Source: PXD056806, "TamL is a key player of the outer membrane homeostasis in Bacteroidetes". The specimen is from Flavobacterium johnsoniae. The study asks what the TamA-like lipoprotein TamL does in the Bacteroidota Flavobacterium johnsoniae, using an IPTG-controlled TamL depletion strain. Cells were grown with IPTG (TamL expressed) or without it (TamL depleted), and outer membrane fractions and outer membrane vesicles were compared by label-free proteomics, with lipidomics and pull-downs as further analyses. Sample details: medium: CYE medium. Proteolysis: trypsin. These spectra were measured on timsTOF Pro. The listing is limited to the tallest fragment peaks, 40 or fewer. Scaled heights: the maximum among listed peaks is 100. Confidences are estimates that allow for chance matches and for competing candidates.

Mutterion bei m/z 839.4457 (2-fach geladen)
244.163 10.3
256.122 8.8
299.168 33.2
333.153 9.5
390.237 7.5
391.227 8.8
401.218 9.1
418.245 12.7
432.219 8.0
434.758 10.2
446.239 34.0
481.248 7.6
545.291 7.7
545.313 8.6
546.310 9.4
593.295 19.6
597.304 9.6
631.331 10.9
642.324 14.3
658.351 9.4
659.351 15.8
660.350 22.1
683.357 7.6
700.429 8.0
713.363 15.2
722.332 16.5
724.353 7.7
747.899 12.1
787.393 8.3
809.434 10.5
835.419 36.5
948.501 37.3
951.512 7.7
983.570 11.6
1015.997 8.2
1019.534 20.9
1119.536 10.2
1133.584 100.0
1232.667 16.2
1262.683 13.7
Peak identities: y2 (244.163), b3 (299.168), y3 (391.227), a4 (418.245), b4 (446.239), b5 (545.313), y5 (593.295), b6-NH3 (642.324), b6 (659.351), b7-NH3 (713.363), y6 (722.332), y7 (835.419), y8 (948.501), y9 (1019.534), y10 (1133.584), y11 (1232.667)
Proposed peptides:
* ALNFVNALLESDFPK - 99%
Modifications: none | Calculated monoisotopic mass: 1676.8774 Da | Intensity explained: 63% | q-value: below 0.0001 | Source protein: Uncharacterized protein (Fjoh_4154, A5FCA6) | Protein positions: 217-231 | Taxon: Flavobacterium johnsoniae | Neutral mass: 1676.877 Da